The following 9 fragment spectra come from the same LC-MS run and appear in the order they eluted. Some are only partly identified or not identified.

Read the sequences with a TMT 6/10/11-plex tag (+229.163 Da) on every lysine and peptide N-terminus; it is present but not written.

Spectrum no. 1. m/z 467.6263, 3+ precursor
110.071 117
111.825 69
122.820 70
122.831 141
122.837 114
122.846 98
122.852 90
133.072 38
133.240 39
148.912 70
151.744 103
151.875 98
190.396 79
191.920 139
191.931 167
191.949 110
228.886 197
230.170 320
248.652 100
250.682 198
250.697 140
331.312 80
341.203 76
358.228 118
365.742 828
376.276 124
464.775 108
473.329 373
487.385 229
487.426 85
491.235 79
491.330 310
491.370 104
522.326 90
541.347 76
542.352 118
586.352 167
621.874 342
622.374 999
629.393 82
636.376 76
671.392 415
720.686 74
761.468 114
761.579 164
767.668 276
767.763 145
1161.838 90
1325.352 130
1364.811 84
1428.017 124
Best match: QLAETRPK (prob. 0.75)
Marked peaks: {"230.170": "tag ion", "358.228": "b1", "365.742": "y4^2+", "376.276": "y1", "464.775": "b6^2+", "473.329": "y2", "522.326": "y7^2+", "542.352": "b3", "671.392": "b4"}

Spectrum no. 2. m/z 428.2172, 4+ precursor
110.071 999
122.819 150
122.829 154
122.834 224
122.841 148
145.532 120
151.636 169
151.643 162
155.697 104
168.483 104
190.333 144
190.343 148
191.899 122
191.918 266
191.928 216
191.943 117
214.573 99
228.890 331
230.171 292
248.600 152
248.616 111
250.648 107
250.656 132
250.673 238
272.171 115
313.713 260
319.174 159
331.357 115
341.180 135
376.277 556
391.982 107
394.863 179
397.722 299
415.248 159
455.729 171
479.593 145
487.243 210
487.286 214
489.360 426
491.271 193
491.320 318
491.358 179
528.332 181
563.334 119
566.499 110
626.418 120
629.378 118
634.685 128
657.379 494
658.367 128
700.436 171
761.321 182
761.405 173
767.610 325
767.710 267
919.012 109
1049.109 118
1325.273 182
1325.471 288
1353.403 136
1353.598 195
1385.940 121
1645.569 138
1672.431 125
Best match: IAEDHDYHDLPR (prob. 0.45)
Marked peaks: {"110.071": "imm H", "230.171": "tag ion", "250.648": "y4^2+", "272.171": "y2", "319.174": "y5^2+", "455.729": "b6^2+", "658.367": "b4"}

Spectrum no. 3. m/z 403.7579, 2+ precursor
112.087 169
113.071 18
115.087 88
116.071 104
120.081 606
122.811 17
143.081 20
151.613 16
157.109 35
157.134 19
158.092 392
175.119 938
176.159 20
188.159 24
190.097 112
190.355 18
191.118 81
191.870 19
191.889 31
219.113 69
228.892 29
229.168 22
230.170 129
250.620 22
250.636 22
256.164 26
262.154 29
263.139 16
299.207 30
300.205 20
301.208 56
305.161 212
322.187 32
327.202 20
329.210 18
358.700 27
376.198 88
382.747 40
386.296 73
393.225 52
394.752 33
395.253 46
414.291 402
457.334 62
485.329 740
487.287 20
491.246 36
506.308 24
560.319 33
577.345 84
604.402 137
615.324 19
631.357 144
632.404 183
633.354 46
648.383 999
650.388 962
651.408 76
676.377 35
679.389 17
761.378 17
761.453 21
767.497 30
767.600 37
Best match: unassigned

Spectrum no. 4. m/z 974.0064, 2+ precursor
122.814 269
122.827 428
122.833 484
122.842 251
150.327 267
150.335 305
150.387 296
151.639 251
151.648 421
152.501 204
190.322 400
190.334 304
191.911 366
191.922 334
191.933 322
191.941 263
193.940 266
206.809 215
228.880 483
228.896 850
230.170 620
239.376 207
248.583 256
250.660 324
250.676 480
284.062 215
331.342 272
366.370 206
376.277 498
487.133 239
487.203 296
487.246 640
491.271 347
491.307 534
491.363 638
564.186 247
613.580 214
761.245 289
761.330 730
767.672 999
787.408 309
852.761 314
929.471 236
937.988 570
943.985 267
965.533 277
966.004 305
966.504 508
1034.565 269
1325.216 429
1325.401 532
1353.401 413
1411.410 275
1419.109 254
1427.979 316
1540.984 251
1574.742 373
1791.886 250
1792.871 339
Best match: unknown

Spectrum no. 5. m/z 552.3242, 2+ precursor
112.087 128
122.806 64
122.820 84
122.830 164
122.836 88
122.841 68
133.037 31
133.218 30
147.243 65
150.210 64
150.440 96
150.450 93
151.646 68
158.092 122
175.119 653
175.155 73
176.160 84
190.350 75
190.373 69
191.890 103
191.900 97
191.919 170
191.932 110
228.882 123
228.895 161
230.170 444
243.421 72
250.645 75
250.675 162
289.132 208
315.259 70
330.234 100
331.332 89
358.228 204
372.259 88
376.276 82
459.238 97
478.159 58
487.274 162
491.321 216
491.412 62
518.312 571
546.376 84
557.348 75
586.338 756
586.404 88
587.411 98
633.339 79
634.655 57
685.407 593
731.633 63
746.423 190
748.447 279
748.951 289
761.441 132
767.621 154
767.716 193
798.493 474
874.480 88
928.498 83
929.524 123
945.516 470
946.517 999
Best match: QIDVIMR (prob. 0.90)
Marked peaks: {"112.087": "imm R-17", "158.092": "y1-17", "175.119": "y1", "230.170": "tag ion", "289.132": "y2-17", "330.234": "a1", "358.228": "b1", "518.312": "y4", "586.338": "b3", "633.339": "y5", "685.407": "b4", "746.423": "y6", "798.493": "b5", "929.524": "b6"}

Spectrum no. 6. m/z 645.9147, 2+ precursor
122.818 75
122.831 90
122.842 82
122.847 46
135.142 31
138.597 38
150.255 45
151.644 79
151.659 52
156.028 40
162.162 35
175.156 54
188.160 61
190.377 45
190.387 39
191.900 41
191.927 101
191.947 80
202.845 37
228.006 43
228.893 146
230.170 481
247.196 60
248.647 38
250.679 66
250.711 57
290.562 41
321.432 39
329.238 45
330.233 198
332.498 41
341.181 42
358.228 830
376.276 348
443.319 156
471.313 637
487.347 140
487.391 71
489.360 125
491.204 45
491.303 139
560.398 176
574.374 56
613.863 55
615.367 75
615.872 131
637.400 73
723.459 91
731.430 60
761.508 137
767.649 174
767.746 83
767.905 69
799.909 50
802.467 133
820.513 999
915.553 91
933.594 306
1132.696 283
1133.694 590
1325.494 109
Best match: QLPYAIK (prob. 0.95)
Marked peaks: {"230.170": "tag ion", "330.233": "a1", "358.228": "b1", "376.276": "y1", "443.319": "a2", "471.313": "b2", "489.360": "y2", "560.398": "y3", "637.400": "p-17^2+", "723.459": "y4", "731.430": "b4", "802.467": "b5", "820.513": "y5", "915.553": "b6", "933.594": "y6"}

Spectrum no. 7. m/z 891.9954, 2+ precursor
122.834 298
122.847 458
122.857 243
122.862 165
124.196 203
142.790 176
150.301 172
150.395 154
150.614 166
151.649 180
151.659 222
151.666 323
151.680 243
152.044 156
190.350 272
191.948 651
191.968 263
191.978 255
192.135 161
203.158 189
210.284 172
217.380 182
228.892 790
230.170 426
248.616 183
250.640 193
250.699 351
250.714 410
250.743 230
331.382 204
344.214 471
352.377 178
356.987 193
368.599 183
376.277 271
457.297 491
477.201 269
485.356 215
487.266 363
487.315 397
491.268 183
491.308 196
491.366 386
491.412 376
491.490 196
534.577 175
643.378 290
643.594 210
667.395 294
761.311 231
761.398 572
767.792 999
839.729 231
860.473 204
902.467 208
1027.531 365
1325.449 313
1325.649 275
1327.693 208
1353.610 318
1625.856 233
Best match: NLWISGTDYQK (prob. 0.70)
Marked peaks: {"230.170": "tag ion", "344.214": "b1", "376.277": "y1", "457.297": "b2", "487.315": "y2-17", "643.378": "b3", "667.395": "y3", "1027.531": "y7"}

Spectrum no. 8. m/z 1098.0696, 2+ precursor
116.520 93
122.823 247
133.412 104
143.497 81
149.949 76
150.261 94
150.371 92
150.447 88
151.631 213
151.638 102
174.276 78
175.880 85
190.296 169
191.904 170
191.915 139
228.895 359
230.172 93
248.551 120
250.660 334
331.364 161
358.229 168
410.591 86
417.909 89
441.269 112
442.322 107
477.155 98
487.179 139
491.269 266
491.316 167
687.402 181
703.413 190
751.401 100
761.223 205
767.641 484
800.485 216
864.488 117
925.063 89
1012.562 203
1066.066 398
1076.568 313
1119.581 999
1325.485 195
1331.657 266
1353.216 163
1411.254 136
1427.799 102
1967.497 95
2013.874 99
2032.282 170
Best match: QM[+15.9949]VFLPDPGFDQLVTSR (prob. 0.70)
Marked peaks: {"230.172": "tag ion", "358.229": "b1", "441.269": "b2-64", "687.402": "b4-64", "703.413": "y6", "751.401": "b4", "800.485": "b5-64", "864.488": "b5", "1012.562": "b7-64", "1076.568": "b7", "1119.581": "y10", "1331.657": "y12"}

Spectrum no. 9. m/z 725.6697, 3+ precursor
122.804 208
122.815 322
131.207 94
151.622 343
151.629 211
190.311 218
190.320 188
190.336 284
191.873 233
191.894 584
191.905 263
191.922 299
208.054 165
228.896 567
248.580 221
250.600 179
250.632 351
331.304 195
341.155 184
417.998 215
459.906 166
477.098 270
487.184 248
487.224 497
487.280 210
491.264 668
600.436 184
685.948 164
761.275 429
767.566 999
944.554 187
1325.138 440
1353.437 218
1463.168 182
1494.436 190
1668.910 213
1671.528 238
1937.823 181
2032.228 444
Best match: no peptide assigned

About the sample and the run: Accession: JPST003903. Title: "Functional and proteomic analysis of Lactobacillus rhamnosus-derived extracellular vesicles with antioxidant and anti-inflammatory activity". The analysed material came from Lacticaseibacillus rhamnosus. The sample: strain: BS-Pro-8 (KCTC 15876BP); material: bacterial vesicles (extracellular vesicles and cell-derived vesicles, pooled); method: TMT 6-plex, nano-LC C18, Orbitrap Exploris 480; tmt channels: extracellular vesicles and cell-derived vesicles. Cleaved with trypsin. The data were collected using HCD fragmentation.